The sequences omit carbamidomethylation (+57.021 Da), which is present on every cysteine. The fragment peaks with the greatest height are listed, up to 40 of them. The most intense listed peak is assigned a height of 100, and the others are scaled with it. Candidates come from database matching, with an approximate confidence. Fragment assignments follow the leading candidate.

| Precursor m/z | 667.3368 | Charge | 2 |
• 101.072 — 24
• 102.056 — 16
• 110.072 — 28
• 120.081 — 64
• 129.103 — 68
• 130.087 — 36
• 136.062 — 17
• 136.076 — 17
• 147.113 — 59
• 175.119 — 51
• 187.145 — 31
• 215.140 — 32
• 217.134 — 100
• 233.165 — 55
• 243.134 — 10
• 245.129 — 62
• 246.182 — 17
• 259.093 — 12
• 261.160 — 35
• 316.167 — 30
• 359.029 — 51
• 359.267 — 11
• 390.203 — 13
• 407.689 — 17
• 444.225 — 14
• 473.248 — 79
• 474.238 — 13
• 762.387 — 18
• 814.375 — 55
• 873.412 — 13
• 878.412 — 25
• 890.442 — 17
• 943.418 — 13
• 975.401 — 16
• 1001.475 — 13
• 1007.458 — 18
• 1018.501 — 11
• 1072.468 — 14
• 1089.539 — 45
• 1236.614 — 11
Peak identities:
- 147.113: y1 +K
- 246.182: y2 +V
- 359.267: y3 +L
- 762.387: y6 +CQD
- 890.442: y7 +Q
- 1018.501: y8 +Q
- 1089.539: y9 +A
- 1236.614: y10 +F
- 245.129: b2 +PF
- 316.167: b3 +A
- 444.225: b4 +Q
- 975.401: b8
- 129.103: y1-H2O
- 130.087: y1-NH3
- 873.412: y7-NH3
- 1001.475: y8-NH3
- 217.134: a2
- 101.072: immonium Q
- 120.081: immonium F
Candidate sequences:
- PFAQQCQDLVK, 90%
PTMs: only the fixed ones; Chemical formula: C58H92N16O18S; Calculated monoisotopic mass: 1332.6496 Da; Intensity explained: 51%; Bond coverage: 8 of 10; Source protein: Sphingomyelin phosphodiesterase 4 (SMPD4, Q9NXE4); Residues: 63-73; Species: Homo sapiens

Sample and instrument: Organism(s): Homo sapiens. Sample conditions: treatment: vehicle (DMSO); time: 7 h; method: label-free. The proteins were cleaved with trypsin. Fragmented using HCD.